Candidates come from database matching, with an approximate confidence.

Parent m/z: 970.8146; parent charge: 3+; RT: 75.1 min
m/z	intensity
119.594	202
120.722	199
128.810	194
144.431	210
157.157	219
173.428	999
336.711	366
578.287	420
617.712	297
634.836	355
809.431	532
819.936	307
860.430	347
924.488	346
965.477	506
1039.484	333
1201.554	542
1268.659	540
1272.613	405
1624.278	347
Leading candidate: LNQSQREELGLIEQAYDNPHEALSR
Probability: 0.60
Also possible: n/a
Matched peaks: 578.287: b10²⁺; 634.836: b11²⁺; 809.431: y7; 819.936: b14²⁺; 1201.554: y10; 1268.659: b11; 1272.613: y11

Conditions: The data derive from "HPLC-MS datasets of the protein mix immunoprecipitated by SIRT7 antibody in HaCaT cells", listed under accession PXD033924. This one is from Homo sapiens. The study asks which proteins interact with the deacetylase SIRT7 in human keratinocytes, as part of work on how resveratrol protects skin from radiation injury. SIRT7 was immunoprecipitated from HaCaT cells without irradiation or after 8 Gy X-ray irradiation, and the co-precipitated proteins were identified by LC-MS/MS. The sample: strain: HaCaT; material: keratinocyte cell lysate; medium: DMEM with 10% fetal bovine serum. Enzyme used for proteolysis: trypsin. Mass spectrometer: Orbitrap Fusion. Fragmentation method: HCD.